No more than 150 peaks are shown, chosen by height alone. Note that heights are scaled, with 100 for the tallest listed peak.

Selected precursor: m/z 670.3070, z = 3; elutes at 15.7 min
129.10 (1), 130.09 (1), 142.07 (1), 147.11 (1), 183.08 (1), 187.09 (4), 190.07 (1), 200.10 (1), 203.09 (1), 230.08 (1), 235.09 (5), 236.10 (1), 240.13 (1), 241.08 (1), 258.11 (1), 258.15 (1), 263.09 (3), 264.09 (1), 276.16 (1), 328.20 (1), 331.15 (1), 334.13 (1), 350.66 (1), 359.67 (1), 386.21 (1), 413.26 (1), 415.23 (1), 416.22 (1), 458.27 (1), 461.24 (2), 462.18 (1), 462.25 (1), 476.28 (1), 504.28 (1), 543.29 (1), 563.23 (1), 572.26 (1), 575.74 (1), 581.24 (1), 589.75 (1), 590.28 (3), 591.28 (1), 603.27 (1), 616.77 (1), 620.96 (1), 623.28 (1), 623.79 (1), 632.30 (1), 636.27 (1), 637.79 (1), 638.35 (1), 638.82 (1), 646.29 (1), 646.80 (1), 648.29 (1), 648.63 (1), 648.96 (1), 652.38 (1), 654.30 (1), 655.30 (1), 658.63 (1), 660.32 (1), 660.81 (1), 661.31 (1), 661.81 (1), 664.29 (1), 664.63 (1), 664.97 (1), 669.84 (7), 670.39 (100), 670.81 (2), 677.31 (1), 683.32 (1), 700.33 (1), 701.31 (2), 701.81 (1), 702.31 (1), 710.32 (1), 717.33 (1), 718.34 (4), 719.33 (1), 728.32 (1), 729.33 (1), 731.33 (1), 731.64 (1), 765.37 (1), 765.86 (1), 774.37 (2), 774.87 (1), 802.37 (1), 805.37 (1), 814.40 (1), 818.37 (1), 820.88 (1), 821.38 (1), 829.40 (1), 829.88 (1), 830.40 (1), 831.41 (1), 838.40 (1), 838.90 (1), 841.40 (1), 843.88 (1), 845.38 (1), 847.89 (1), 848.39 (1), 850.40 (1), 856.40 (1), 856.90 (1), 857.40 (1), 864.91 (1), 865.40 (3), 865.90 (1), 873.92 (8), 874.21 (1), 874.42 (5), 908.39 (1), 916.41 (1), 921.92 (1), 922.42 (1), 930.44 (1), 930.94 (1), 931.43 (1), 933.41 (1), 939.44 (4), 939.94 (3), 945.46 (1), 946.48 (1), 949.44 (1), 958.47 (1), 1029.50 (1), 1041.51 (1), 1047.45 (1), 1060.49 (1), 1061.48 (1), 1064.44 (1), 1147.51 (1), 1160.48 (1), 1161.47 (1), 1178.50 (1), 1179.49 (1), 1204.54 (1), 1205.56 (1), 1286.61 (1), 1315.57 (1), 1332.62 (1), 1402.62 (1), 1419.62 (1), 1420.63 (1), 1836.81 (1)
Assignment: MMAQKSQGSDNLQEGQEK, almost certain
Calculated monoisotopic mass: 2007.8990 Da
Error: +0.1 ppm
Share of listed intensity explained: 37%
Observed mass: 2007.899 Da
Stretches of unproven order: G15-Q16
Marked peaks: 147.11 y1+ +K, 276.16 y2+ +E, 461.24 y4+ +GQ, 718.34 y6+ +QE, 359.67 y6++, 831.41 y7+ +L, 416.22 y7++, 945.46 y8+ +N, 1060.49 y9+ +D, 1147.51 y10+ +S, 1204.54 y11+ +G, 1332.62 y12+ +Q, 774.37 y14++ +KS, 838.40 y15++ +Q, 873.92 y16++ +A, 939.44 y17++ +M, 263.09 b2+ +MM, 334.13 b3+ +A, 462.18 b4+ +Q, 590.28 b5+ +K, 677.31 b6+ +S, 805.37 b7+ +Q, 949.44 b9+ +GS, 1064.44 b10+ +D, 1178.50 b11+ +N, 589.75 b11++, 646.29 b12++ +L, 1419.62 b13+ +Q, 710.32 b13++, 129.10 y1-H2O+, 130.09 y1-NH3+, 258.15 y2-H2O+, 386.21 y3-H2O+, 700.33 y6-H2O+, 701.31 y6-NH3+, 350.66 y6-H2O++, 814.40 y7-NH3+, 1315.57 y12-NH3+, 765.37 y14-H2O++, 765.86 y14-NH3++, 829.40 y15-H2O++, 829.88 y15-NH3++, 864.91 y16-H2O++, 865.40 y16-NH3++, 930.44 y17-H2O++, 930.94 y17-NH3++, 572.26 b5-H2O+, 845.38 b8-NH3+, 1160.48 b11-H2O+, 1161.47 b11-NH3+, 581.24 b11-NH3++, 1402.62 b13-NH3+, 701.81 b13-NH3++, 235.09 a2+, 664.29 precursor-H2O+++, 664.63 precursor-NH3+++, 200.10 AQ internal, 203.09 MA internal, 230.08 DN internal, 328.20 AQK internal, 331.15 MAQ internal, 415.23 AQKS internal, 236.10 a2+ isotope, 264.09 b2+ isotope, 591.28 b5+ isotope, 664.97 precursor-NH3+++ isotope, 702.31 y6-NH3+ isotope, 719.33 y6+ isotope, 774.87 y14++ isotope, 838.90 y15++ isotope, 865.90 y16-NH3++ isotope, 874.42 y16++ isotope, 931.43 y17-NH3++ isotope, 939.94 y17++ isotope, 1420.63 b13+ isotope

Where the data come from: Experimental condition: run type: standard. Acquired with HCD fragmentation. These are synthetic peptides, not a digest.